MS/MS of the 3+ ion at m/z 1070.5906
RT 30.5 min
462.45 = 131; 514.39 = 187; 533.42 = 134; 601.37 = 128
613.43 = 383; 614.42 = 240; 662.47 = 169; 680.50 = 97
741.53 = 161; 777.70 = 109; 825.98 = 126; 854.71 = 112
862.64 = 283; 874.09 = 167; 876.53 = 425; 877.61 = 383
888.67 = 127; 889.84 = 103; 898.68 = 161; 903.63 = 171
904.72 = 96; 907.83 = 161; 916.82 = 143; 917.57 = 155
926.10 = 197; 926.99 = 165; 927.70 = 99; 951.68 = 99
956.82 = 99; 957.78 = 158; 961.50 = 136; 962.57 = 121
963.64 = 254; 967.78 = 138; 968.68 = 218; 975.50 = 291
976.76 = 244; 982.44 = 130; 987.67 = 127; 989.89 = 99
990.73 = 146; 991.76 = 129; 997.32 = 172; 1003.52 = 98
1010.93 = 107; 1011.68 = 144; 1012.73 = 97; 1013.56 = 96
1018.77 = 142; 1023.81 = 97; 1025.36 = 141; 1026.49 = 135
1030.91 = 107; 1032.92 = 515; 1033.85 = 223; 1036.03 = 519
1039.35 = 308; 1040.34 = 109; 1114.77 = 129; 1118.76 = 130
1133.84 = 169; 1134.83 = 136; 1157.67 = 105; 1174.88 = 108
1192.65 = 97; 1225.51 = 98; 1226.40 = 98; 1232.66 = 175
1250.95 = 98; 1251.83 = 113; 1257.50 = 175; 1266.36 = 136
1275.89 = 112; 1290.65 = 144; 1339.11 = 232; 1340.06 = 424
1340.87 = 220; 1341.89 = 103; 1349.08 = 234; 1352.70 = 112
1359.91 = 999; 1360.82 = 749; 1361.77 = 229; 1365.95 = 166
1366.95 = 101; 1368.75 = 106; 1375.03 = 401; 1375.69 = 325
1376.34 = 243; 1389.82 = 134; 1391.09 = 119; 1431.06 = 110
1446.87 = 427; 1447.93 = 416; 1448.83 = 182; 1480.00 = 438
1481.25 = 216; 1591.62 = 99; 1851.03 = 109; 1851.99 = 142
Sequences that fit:
#1 K(+8.01)YTLPPGVDPTLVSSSLSPEGTLTVEAPLPK(+8.01) [99%]
Formula: C133[13C]12H237N29[15N]4O47
Calculated mass: 3208.7454 Da
Share of listed intensity explained: 35%
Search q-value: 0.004
Source protein: Heat shock protein beta-1 (Hspb1, P14602)
Residues: 145-175
Peaks accounted for: 462.45 is y4; 533.42 is y5; 662.47 is y6; 862.64 is y8; 975.50 is y9; 1133.84 is y11; 1359.91 is y13; 1446.87 is y14; 1251.83 is y25(2+); 1349.08 is y27(2+); 514.39 is b4; 1290.65 is b12; 1389.82 is b13; 825.98 is b16(2+); 1851.03 is b18; 926.10 is b18(2+); 1039.35 is b20(2+); 1174.88 is b23(2+); 1225.51 is b24(2+); 1375.03 is b27(2+); 1480.00 is b29(2+); 680.50 is y13(2+) or a6; 1134.83 is y11 13C; 1360.82 is y13 13C; 1447.93 is y14 13C; 1851.99 is b18 13C

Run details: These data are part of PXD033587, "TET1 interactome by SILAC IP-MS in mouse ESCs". The sample comes from Mus musculus. Proteins were cut into peptides with trypsin. Acquisition details: instrument LTQ Orbitrap Velos, fragmentation CID. Expect fragment mass errors of up to 0.5 m/z.